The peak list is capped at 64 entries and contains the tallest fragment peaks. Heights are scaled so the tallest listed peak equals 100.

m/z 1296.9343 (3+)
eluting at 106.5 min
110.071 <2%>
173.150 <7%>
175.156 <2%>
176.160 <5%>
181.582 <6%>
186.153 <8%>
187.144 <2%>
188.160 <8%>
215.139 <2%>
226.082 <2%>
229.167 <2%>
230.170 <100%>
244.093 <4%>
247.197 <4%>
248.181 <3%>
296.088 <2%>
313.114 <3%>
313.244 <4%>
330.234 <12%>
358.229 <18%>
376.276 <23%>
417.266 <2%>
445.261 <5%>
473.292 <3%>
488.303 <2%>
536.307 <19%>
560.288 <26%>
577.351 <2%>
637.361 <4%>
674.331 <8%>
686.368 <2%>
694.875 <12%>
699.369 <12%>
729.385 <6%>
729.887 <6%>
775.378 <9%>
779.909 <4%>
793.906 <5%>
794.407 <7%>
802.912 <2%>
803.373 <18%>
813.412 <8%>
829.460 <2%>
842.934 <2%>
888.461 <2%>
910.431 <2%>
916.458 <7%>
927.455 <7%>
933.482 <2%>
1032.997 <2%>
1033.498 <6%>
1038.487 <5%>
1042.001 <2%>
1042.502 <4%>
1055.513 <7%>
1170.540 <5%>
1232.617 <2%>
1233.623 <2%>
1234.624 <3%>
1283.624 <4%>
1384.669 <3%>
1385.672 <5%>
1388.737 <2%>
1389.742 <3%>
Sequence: [TMT6plex]-QSDNEIK[TMT6plex]DS[Phospho]EPSS[Phospho]ENLLTLDQNNYC[Carbamidomethyl]K[TMT6plex]
How sure: low, 50%
Other candidates: [TMT6plex]-QSDNEIK[TMT6plex]DS[Phospho]EPS[Phospho]SENLLTLDQNNYC[Carbamidomethyl]K[TMT6plex] - low, 45%
Positional isomers that this scan does not fully resolve.
Species: Plasmodium falciparum
Fragment ions, assuming the first: 376.276 y1+; 536.307 y2+; 699.369 y3+; 813.412 y4+; 927.455 y5+; 1055.513 y6+; 1170.540 y7+; 1283.624 y8+; 1384.669 y9+; 358.229 b1+; 445.261 b2+; 560.288 b3+; 674.331 b4+; 803.373 b5+; 916.458 b6+; 637.361 b7++; 1388.737 b8+; 694.875 b8++; 910.431 y5-NH3+; 1038.487 y6-NH3+; 686.368 b8-NH3++; 729.385 b9-H3PO4++; 793.906 b10-H3PO4++; 330.234 a1+; 417.266 a2+; 775.378 a5+; 888.461 a6+; 187.144 internal-LT-CO; 215.139 internal-LT; 226.082 internal-NE-H2O; 244.093 internal-NE; 473.292 internal-K[TMT6plex]D; 230.170 intact tag; 729.887 b9-H3PO4++ isotope; 794.407 b10-H3PO4++ isotope; 1385.672 y9+ isotope; 1389.742 b8+ isotope

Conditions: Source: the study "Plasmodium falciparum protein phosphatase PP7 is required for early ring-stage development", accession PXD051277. The analysed material came from Plasmodium falciparum 3D7. Experimental condition: strain: 3D7 DiCre PP7-HA:loxP; material: schizonts (saponin-lysed parasite pellet); medium: RPMI 1640 with Albumax II in human erythrocytes; extract: SMOAC phosphopeptide enrichment, basic reversed-phase fractionation; tmt channels: vehicle (DMSO) vs rapamycin-induced PP7 disruption, 5 each; fraction: fraction 4. Peptides were generated by digestion with trypsin. For these measurements the instrument was Orbitrap Eclipse and fragmentation was done by HCD.